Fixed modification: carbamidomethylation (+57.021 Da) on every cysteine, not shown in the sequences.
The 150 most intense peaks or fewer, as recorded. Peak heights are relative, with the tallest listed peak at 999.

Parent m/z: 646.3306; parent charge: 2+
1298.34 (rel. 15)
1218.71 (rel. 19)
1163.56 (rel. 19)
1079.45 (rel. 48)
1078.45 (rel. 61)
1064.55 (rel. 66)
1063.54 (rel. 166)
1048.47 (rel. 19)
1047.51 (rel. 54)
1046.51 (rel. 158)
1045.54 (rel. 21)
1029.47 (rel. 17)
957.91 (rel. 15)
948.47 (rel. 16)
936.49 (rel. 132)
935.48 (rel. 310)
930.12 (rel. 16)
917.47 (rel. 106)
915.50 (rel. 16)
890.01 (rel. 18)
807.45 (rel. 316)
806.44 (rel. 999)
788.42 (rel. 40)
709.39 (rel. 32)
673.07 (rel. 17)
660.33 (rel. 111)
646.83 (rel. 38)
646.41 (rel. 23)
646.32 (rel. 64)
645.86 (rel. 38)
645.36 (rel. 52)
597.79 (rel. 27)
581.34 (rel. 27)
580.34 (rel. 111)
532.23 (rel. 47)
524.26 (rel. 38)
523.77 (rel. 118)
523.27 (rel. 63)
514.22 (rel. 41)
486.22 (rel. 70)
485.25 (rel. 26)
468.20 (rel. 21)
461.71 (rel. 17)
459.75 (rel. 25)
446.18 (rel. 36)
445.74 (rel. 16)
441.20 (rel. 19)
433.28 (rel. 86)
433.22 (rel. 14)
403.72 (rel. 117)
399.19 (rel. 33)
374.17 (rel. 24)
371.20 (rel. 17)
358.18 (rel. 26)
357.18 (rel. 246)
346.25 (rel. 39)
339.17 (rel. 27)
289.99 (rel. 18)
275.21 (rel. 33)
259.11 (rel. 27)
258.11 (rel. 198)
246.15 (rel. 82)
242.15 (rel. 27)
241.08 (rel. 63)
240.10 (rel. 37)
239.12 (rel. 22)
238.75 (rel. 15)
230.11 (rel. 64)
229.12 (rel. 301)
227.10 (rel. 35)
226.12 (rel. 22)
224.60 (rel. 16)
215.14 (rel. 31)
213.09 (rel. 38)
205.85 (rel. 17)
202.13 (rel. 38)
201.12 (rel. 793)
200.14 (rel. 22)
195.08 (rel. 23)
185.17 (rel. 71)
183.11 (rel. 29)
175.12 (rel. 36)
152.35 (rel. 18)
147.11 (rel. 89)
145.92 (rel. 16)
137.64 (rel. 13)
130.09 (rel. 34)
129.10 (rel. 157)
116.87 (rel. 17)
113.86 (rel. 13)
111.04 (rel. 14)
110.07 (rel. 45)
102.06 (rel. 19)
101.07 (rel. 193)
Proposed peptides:
1. DLQEPEFSAKK	99%
Modifications: none; Elemental formula: C57H90N14O20; Calculated mass: 1290.6456 Da; Mass error: +0.8 ppm; Intensity explained: 77%; Backbone bonds with an ion: 9 of 10
Fragment assignments: Imm-Q at 101.07 | Imm-E at 102.06 | y1-H2O at 129.10 | y1-NH3 at 130.09 | y1 at 147.11 | int AK at 200.14 | a2 at 201.12 | a2 isotope at 202.13 | int EP at 227.10 | b2 at 229.12 | int QE-CO at 230.11 | int QE-H2O at 240.10 | int LQ at 242.15 | int QE at 258.11 | int QE isotope at 259.11 | y2 at 275.21 | b3-H2O at 339.17 | y3 at 346.25 | b3 at 357.18 | b3 isotope at 358.18 | int PEF at 374.17 | y7++ at 403.72 | y4 at 433.28 | b4 at 486.22 | y9-H2O++ at 523.27 | y5 at 580.34 | y5 isotope at 581.34 | int PEFSAK at 660.33 | y6 at 709.39 | y7-H2O at 788.42 | y7 at 806.44 | y7 isotope at 807.45 | y8-H2O at 917.47 | y8 at 935.48 | y8 isotope at 936.49 | y9-H2O at 1045.54 | y9-NH3 at 1046.51 | y9-NH3 isotope at 1047.51 | y9 at 1063.54 | y9 isotope at 1064.55

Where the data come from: Sample organism: Homo sapiens. The peptides result from digestion with trypsin. Fragmentation by HCD.